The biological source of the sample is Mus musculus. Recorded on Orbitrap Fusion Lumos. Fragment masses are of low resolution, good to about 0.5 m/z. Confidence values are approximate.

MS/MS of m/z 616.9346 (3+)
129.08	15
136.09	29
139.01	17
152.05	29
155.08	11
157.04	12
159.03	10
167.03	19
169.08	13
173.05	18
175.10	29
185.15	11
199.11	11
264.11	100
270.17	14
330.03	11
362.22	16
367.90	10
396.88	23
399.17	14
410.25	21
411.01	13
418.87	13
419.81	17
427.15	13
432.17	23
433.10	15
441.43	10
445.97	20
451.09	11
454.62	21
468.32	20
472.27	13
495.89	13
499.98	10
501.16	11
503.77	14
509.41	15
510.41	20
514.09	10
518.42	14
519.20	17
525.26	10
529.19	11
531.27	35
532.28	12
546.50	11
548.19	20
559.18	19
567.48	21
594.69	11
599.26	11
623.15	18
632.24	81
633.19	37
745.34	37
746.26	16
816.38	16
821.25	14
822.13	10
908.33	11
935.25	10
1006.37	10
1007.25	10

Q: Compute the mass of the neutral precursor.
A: Using (m/z − 1.00728) × 3, the mass is 1847.782 Da.

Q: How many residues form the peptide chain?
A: Length: 15 residues.

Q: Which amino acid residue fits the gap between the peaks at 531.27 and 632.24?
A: The match is threonine (T): gap 100.97, residue mass 101.05.

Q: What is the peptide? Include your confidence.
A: LRS(+79.97)ADS(+79.97)ENALTVQER
Confidence in the match: 0.99

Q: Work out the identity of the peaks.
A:
* 175.10 = y1 +R
* 432.17 = y3 +QE
* 531.27 = y4 +V
* 632.24 = y5 +T
* 745.34 = y6 +L
* 816.38 = y7 +A
* 270.17 = b2 +LR
* 623.15 = b5 +S(+79.97)AD
* 157.04 = y1-H2O
* 410.25 = b4-H3PO4
* 525.26 = b5-H3PO4
* 821.25 = b7-H3PO4
* 451.09 = b7-H2O(2+)
* 935.25 = b8-H3PO4
* 468.32 = b8-H3PO4(2+)
* 1006.37 = b9-H3PO4
* 503.77 = b9-H3PO4(2+)
* 532.28 = y4 isotope
* 633.19 = y5 isotope
* 746.26 = y6 isotope

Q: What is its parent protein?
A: Mitogen-activated protein kinase kinase kinase 3 (Map3k3, Q61084), residues 335 to 349.

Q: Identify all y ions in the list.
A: y1, y3, y4, y5, y6 and y7.